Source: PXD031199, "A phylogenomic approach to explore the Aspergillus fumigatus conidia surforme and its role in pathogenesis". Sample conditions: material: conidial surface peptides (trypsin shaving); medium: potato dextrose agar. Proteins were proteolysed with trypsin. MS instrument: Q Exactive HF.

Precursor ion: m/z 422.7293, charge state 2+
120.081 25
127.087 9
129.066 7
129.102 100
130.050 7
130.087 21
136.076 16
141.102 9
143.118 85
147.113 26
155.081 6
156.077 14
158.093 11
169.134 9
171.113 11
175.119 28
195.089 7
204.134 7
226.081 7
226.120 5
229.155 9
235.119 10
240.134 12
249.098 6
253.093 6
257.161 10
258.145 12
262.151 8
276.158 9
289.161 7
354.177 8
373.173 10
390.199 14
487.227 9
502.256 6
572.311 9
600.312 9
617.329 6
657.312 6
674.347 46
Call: AVGGGLNEK
Match probability: 99%
Mods: none
Formula: C35H61N11O13
Calculated mass: 843.4450 Da
Precursor mass error: -1.2 ppm
Neutral mass: 843.444 Da
Assignments: 147.113 [y(1)], 276.158 [y(2)], 390.199 [y(3)], 617.329 [y(6)], 674.347 [y(7)], 171.113 [b(2)], 129.102 [y(1)-H2O], 130.087 [y(1)-NH3], 258.145 [y(2)-H2O], 373.173 [y(3)-NH3], 143.118 [a(2)]